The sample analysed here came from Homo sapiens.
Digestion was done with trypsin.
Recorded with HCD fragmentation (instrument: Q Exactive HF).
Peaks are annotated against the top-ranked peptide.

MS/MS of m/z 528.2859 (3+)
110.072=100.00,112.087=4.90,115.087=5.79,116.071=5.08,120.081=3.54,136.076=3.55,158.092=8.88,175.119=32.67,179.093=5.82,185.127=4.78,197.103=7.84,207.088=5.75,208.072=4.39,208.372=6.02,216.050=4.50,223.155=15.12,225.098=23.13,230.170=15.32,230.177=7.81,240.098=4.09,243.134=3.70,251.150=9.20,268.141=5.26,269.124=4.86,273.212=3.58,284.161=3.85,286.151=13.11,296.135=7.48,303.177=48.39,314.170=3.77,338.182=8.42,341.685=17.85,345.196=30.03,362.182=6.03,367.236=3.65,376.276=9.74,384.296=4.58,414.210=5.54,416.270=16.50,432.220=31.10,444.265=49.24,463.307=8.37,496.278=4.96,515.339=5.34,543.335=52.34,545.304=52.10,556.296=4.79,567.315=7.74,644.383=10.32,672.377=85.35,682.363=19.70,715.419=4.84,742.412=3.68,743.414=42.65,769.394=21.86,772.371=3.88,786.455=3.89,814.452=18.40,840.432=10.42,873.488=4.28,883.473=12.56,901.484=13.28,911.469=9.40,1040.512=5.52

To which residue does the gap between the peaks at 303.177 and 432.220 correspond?
The separation is 129.043, consistent with glutamate (E) at residue mass 129.043.

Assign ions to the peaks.
110.072 imm(H)
112.087 imm(R-17)
158.092 y(1)-17
175.119 y(1)
197.103 internal SH-28
207.088 internal SH-18
223.155 internal HI-28
225.098 internal SH
230.170 cleaved tag
243.134 internal IE
251.150 internal HI
286.151 y(2)-17
296.135 internal ASH
303.177 y(2)
338.182 internal SHI
341.685 y(5)^2+
345.196 b(1)
414.210 y(3)-18
416.270 a(2)
432.220 y(3)
444.265 b(2)
515.339 a(3)
543.335 b(3)
545.304 y(4)
567.315 b(9)-18^2+
644.383 a(4)
672.377 b(4)
682.363 y(5)
715.419 a(5)
743.414 b(5)
769.394 y(6)
786.455 a(6)
814.452 b(6)
840.432 y(7)
873.488 a(7)
883.473 b(7)-18
901.484 b(7)
911.469 y(8)
1040.512 y(9)

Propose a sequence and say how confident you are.
[TMT6plex]-DVVEAASHIEQR (99%)

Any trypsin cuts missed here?
Missed sites: 0.

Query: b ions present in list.
b1, b2, b3, b4, b5, b6 and b7.

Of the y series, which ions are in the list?
y1, y2, y3, y4, y5, y6, y7, y8 and y9.

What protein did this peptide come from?
Integrin alpha-11 (ITGA11, Q9UKX5), residues 224 to 235.